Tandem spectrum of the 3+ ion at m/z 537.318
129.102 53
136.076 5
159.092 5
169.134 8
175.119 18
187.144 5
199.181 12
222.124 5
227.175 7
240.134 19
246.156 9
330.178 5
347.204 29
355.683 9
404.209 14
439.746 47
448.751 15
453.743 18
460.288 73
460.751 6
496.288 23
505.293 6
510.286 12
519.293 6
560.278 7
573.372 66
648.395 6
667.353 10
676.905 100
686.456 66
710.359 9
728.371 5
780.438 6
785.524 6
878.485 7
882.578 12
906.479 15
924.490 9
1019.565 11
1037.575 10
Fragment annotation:
| m/z | ion |
|---|---|
| 175.119 | y1 +R |
| 246.156 | y2 +A |
| 347.204 | y3 +T |
| 460.288 | y4 +L |
| 573.372 | y5 +I |
| 686.456 | y6 +L |
| 785.524 | y7 +V |
| 882.578 | y8 +P |
| 728.371 | b6 |
| 924.490 | b8 +PV |
| 1037.575 | b9 +L |
| 519.293 | b9^2 |
| 330.178 | y3-NH3 |
| 710.359 | b6-H2O |
| 355.683 | b6-H2O^2 |
| 404.209 | b7-H2O^2 |
| 906.479 | b8-H2O |
| 453.743 | b8-H2O^2 |
| 1019.565 | b9-H2O |
| 510.286 | b9-H2O^2 |
| 199.181 | int. LI-CO |
| 227.175 | int. LI |
Proposed sequence: EQGKREPVLILTAR (secure)
Mods: none | Molecular formula: C70H124N22O21 | Share of listed intensity explained: 56% | Cleavages seen: 8 of 13 | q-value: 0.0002 | Residues the ladder does not order: E1-E6

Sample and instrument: Proteolysis: trypsin. Mass spectrometer: Q Exactive HF. Fragmentation method: HCD.